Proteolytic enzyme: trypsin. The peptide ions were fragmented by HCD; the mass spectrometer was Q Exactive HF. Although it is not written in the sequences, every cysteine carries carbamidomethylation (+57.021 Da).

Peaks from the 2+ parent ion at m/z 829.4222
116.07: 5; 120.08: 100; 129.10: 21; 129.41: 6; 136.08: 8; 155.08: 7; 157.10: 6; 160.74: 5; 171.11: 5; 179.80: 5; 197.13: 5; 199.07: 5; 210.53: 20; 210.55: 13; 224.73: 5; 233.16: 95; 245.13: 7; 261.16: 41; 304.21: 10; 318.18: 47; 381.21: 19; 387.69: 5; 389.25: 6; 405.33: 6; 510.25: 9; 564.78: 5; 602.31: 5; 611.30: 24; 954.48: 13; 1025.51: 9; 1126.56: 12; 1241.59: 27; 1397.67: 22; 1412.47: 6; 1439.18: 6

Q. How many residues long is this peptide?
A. Its length is 15 residues.

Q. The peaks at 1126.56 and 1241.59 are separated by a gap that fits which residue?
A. That is a gap of 115.03, so it matches aspartate (D) (residue mass 115.03).

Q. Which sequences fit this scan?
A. FLGVDTATEITESFK, 99%

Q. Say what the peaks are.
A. 120.08 immonium F; 129.10 y1-18; 157.10 internal GV; 171.11 internal LG; 233.16 a2; 261.16 b2; 318.18 b3; 381.21 y3; 510.25 y4; 611.30 y5; 954.48 y8; 1025.51 y9; 1126.56 y10; 1241.59 y11; 1397.67 y13

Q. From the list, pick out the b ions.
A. b2 and b3.

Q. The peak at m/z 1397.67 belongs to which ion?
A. The m/z 1397.67 peak is y13, meaning the last 13 residues (GVDTATEITESFK), charge 1+.

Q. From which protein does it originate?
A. Intermembrane lipid transfer protein VPS13C (VPS13C, Q709C8), residues 2251 to 2265.